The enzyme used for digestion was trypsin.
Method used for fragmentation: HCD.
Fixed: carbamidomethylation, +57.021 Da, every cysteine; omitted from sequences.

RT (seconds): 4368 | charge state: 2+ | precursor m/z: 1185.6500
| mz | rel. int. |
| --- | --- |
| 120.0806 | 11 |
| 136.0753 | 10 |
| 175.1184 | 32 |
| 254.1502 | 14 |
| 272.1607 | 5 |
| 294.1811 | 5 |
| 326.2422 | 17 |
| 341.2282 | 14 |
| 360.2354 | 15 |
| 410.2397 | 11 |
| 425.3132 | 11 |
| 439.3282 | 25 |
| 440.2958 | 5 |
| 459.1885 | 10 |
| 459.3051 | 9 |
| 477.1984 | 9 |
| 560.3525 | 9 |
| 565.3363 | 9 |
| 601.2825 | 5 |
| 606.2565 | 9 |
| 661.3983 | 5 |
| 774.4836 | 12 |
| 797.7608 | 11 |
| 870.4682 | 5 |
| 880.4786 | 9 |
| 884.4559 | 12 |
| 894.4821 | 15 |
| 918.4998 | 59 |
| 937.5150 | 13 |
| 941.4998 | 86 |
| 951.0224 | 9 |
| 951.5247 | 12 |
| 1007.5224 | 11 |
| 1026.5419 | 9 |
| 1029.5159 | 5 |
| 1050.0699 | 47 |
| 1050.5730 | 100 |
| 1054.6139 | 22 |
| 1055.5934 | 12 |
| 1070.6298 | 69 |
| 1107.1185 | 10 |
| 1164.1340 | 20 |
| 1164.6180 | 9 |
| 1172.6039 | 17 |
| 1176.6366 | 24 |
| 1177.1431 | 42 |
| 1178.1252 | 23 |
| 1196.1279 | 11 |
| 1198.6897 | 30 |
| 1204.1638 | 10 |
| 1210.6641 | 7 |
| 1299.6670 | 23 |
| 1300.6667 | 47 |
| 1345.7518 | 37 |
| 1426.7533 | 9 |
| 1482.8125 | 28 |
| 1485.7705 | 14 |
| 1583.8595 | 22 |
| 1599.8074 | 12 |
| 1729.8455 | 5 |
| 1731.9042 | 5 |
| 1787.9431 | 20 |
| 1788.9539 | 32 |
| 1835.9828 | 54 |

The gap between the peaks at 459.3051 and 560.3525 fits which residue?
The observed gap, 101.0474, agrees with the residue mass of threonine (T), 101.0477.

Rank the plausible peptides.
- ASLPTLGFTHFQPAQLTTVGKR	99%

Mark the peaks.
- 120.0806: Imm-F
- 175.1184: y1
- 254.1502: b3-H2O
- 272.1607: b3
- 360.2354: y3
- 410.2397: PAQL internal
- 459.3051: y4
- 560.3525: y5
- 565.3363: b6-H2O
- 661.3983: y6
- 774.4836: y7
- 870.4682: b9-H2O
- 894.4821: y16^2+
- 951.0224: y17^2+
- 951.5247: y17^2+ iso1
- 1007.5224: b10-H2O
- 1050.0699: y19^2+
- 1050.5730: y19^2+ iso1
- 1070.6298: y10
- 1172.6039: b11
- 1176.6366: prec-H2O^2+
- 1177.1431: prec-NH3^2+
- 1198.6897: y11
- 1300.6667: b12
- 1345.7518: y12
- 1482.8125: y13
- 1583.8595: y14
- 1787.9431: y16
- 1788.9539: y16 iso1